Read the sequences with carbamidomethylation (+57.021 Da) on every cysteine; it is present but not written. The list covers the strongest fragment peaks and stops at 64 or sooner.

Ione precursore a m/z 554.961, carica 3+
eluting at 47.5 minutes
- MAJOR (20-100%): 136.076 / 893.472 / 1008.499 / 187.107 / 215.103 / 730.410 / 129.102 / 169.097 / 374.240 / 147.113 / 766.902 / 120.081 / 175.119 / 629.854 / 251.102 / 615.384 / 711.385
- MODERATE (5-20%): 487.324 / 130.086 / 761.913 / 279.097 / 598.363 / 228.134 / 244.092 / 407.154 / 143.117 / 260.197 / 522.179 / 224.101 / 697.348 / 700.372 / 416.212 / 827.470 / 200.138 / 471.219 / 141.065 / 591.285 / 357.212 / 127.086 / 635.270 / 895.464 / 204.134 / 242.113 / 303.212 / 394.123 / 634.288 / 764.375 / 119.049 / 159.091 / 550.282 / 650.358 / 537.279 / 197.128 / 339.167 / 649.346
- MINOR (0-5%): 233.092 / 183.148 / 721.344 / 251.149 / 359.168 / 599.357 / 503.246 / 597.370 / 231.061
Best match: [+43.0058]-PTYFQRPENALKR, 80%
Measured neutral mass: 1661.861 Da
Interpreted peaks: immonium Y 136.076, y6+ 730.410, immonium F 120.081, y1+ 175.119, y10++ 629.854, y11++ 711.385, y12++ 761.913, b2-H2O+ 224.101, y7+ 827.470, y3-NH3++ 200.138, b1+ 141.065, b2+ 242.113, y2+ 303.212

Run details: Sample from Dreissena polymorpha. For digestion, trypsin was used. Mass spectrometer used: Q Exactive.